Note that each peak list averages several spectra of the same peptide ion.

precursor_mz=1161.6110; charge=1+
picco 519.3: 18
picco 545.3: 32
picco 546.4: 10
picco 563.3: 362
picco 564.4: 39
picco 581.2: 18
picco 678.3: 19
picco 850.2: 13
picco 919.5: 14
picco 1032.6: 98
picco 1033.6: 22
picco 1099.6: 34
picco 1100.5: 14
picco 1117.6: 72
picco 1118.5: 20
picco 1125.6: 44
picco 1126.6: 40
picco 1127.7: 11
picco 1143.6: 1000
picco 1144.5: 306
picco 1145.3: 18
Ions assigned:
1143.6 → precursor-H2O
563.3 → y5
1032.6 → y9
564.4 → y5 M+1
1033.6 → y9 M+1
Best hit: EILQDSTVTR
Match confidence: 0.90
Close rivals: none
Formula: C48H84N14O19
Theoretical neutral mass: 1160.6037 Da
Intensity explained: 69%
Bond coverage: 2 of 9
Protein: Chaperone protein HtpG (htpG, P0A6Z3)
Organism: Escherichia coli

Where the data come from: The sample was sourced from Escherichia coli. Fragmentation method: CID. MS2 resolution: low (0.5 m/z tolerance).